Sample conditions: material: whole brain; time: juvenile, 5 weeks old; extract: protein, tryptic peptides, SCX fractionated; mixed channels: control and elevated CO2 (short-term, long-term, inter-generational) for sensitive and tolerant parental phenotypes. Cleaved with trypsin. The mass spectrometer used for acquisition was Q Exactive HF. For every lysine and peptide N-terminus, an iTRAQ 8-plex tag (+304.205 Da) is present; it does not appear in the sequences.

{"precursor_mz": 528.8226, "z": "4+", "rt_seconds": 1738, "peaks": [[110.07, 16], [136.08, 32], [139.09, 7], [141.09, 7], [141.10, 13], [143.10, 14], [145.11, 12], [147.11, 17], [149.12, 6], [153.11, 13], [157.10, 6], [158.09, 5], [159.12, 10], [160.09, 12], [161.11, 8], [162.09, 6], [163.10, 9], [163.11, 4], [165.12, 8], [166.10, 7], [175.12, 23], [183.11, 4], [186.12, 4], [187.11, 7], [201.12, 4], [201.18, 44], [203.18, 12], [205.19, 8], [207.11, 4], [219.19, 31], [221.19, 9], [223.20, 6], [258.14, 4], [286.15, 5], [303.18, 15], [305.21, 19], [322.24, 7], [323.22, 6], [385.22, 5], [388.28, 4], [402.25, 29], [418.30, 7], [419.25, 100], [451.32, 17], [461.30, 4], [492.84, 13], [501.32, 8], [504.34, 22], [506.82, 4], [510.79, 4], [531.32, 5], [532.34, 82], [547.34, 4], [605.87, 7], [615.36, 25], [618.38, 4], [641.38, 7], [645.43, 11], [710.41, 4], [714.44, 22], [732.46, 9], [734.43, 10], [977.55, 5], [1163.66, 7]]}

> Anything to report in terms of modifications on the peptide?
No modification to report.

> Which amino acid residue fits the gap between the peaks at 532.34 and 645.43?
The gap is 113.09, which matches leucine or isoleucine (L/I), residue mass 113.08.

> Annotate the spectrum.
y1 = 175.12, y3 = 303.18, y4 = 402.25, y5 = 501.32, y6 = 615.36, y8^2 = 605.87, y9^2 = 641.38, y11^2 = 734.43, b1 = 419.25, b2 = 532.34, b3 = 645.43, b4 = 732.46, y1-NH3 = 158.09, y3-NH3 = 286.15, y4-NH3 = 385.22, b4-H2O = 714.44, a2 = 504.34, int. VG = 157.10, int. LS-H2O = 183.11, int. SV = 187.11, int. LS = 201.12, int. SVA = 258.14, int. YKN = 710.41, immonium Y = 136.08

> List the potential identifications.
NLLSVAYKNVVGAR
Chance of being right: 0.99